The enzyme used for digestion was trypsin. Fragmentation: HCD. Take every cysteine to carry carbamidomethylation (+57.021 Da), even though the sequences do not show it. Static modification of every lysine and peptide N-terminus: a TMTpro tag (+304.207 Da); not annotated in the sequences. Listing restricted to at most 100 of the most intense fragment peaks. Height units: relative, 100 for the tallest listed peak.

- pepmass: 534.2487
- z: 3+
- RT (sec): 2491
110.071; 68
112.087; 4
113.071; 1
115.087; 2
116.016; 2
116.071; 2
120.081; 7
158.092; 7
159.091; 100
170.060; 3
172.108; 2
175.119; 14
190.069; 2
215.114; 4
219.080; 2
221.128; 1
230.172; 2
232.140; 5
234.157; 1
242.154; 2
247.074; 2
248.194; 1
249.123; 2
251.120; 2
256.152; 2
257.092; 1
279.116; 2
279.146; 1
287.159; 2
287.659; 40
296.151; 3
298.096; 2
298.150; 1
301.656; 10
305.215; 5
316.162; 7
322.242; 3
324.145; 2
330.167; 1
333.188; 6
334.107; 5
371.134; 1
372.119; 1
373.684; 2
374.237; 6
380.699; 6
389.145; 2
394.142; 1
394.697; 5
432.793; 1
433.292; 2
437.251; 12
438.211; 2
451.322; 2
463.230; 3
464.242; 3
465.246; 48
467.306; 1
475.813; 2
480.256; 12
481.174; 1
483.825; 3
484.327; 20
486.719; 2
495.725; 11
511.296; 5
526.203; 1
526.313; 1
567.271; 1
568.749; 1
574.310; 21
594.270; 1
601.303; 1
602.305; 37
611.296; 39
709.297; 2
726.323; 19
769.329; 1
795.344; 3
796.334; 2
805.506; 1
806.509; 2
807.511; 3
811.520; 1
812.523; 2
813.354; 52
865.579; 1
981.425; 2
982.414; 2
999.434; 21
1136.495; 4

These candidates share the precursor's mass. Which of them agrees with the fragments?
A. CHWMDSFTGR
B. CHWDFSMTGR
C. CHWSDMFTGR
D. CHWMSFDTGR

CHWSDMFTGR, labeled C. Totals of matched b and y ions: 12 for A, 11 for B, 16 for C and 12 for D.

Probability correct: 0.99
Fragment annotation: 110.071: immonium H, 112.087: immonium R-NH3, 120.081: immonium F, 158.092: y1-NH3, 159.091: immonium W, 175.119: y1, 215.114: y2-NH3, 219.080: int DM-CO, 221.128: int FT-CO, 232.140: y2, 247.074: int DM, 249.123: int FT, 251.120: int MF-CO, 279.116: int MF, 296.151: int HW-CO, 301.656: b2^2+, 305.215: intact tag, 316.162: y3-NH3, 324.145: int HW, 333.188: y3, 334.107: int SDM, 371.134: int WSD-H2O, 389.145: int WSD, 394.142: int DMF, 394.697: b3^2+, 437.251: a1, 438.211: b4^2+, 463.230: y4-NH3, 465.246: b1, 480.256: y4, 481.174: int SDMF, 486.719: b5-H2O^2+, 495.725: b5^2+, 526.203: int HWSD, 568.749: y9^2+, 574.310: a2, 594.270: y5-NH3, 602.305: b2, 611.296: y5, 709.297: y6-NH3, 726.323: y6, 795.344: y7-H2O, 796.334: y7-NH3, 813.354: y7, 981.425: y8-H2O, 982.414: y8-NH3, 999.434: y8, 1136.495: y9